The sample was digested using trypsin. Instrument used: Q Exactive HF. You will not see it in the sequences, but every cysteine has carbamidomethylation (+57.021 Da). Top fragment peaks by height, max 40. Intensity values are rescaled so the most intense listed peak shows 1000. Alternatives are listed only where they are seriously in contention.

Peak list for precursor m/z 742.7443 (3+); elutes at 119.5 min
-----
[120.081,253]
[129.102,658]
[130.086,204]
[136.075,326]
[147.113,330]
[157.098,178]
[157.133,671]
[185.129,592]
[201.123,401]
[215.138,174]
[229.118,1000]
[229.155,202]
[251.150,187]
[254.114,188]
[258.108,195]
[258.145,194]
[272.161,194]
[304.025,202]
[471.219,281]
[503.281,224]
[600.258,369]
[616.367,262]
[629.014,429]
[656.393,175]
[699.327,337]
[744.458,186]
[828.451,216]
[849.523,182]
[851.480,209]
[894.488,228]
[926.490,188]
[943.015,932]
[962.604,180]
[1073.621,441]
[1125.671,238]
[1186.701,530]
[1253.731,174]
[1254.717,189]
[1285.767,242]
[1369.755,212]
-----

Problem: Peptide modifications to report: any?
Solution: No, nothing to report.

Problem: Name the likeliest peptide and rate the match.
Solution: IDIPSSAQEVIDTLKIEVQK
Estimated confidence: 0.99
Lower-ranked matches: none

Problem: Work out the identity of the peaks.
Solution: y1 = 147.113, y4 = 503.281, y5 = 616.367, y6 = 744.458, y9 = 1073.621, y10 = 1186.701, y11 = 1285.767, y16 2+ = 894.488, y17 2+ = 943.015, y17 3+ = 629.014, b2 = 229.118, y1-H2O = 129.102, y1-NH3 = 130.086, y2-NH3 = 258.145, a2 = 201.123, int. TL = 215.138, int. QE = 258.108, int. PSSAQ = 471.219, int. PSSAQE = 600.258